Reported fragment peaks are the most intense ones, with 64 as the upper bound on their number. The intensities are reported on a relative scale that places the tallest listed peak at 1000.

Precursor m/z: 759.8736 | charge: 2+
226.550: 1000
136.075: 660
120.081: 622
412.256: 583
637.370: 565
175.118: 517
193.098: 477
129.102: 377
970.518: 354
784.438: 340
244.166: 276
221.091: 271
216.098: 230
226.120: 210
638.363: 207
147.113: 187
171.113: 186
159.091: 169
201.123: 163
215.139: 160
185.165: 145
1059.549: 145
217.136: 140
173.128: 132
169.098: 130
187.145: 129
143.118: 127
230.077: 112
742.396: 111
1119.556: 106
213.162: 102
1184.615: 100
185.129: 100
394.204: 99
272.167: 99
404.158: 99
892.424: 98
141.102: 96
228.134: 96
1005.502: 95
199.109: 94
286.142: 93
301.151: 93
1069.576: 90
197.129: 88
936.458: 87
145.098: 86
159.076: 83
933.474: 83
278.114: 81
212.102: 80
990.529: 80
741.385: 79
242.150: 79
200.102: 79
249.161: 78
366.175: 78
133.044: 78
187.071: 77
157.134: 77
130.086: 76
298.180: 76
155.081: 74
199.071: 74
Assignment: GYGGDVWFPQPAPK
Estimated confidence: 99%
PTMs: none
Calculated monoisotopic mass: 1517.7303 Da
Error: +1.5 ppm
Explained intensity: 50%
Bonds covered: 10 of 13
Precursor neutral mass: 1517.733 Da
Explained peaks:
136.075  imm(Y)
120.081  imm(F)
412.256  y4
637.370  y6
193.098  a2
129.102  y1-H2O
970.518  y8
784.438  y7
244.166  y2
221.091  b2
226.120  internal PQ
147.113  y1
159.091  imm(W)
169.098  internal PA
230.077  internal GGD
1184.615  y10
141.102  internal PA-CO
1069.576  y9
278.114  b3
130.086  y1-NH3
298.180  y3-NH3

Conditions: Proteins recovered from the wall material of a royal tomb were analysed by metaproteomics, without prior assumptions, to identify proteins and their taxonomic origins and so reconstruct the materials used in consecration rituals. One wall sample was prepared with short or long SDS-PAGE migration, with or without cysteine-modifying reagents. Sample details: material: tomb wall material. Proteolysis was carried out with trypsin. What were the spectra measured on? Orbitrap Exploris 480.